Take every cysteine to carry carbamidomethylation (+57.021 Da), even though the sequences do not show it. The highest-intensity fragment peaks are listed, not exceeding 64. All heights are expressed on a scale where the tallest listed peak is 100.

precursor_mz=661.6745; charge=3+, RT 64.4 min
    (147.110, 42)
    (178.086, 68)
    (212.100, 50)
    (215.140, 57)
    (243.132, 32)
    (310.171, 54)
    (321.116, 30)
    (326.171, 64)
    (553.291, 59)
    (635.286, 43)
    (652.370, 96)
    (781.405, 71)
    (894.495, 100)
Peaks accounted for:
147.110: y1
310.171: y2
553.291: y5
652.370: y6
781.405: y7
894.495: y8
243.132: b2
326.171: b3-H2O
215.140: a2
212.100: PN internal
Peptide candidates:
* ELTYQPNGSVIEVSGVYK, highly likely
Molecular formula: C89H139N21O30
Calculated mass: 1981.9997 Da
Error: +1.0 ppm
Intensity explained: 82%
Bonds covered: 7 of 17
Protein match: ATP-dependent zinc metalloprotease FtsH (ftsH, O69076)
Taxon: Streptococcus pneumoniae
Observed mass: 1982.002 Da

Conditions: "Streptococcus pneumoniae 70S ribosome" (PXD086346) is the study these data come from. Sample: Streptococcus pneumoniae TIGR4. Sample details: strain: TIGR4; material: purified 70S ribosome; genotype: wild type; extract: in-gel trypsin digest, three gel slices. The proteins underwent trypsin digestion. These spectra were measured on Q Exactive HF.